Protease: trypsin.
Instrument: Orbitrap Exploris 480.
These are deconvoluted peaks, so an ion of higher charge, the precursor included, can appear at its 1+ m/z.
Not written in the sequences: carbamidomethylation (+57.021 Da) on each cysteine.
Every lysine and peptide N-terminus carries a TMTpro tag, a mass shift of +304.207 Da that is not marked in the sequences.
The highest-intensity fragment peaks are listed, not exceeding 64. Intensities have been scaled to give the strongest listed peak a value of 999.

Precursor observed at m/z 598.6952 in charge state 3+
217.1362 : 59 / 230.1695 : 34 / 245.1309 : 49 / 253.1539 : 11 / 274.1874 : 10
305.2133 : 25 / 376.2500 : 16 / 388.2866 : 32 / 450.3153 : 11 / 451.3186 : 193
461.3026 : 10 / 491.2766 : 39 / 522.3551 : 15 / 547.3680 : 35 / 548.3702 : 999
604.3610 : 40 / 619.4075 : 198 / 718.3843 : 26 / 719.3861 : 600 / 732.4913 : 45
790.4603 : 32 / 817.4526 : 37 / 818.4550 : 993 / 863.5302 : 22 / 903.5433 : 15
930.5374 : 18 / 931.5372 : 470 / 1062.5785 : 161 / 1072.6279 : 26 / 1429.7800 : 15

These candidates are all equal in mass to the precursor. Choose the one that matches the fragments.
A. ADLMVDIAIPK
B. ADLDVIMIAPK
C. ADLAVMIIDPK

B, that is, ADLDVIMIAPK. The number of matched b and y ions is 7 for A, 12 for B and 5 for C.

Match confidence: 0.99
Interpreted peaks: 217.1362 int IM-CO; 245.1309 int IM; 305.2133 cleaved tag; 376.2500 b1; 451.3186 y1; 491.2766 b2; 548.3702 y2; 604.3610 b3; 619.4075 y3; 719.3861 b4; 732.4913 y4; 790.4603 a5; 818.4550 b5; 863.5302 y5; 903.5433 a6; 931.5372 b6; 1062.5785 b7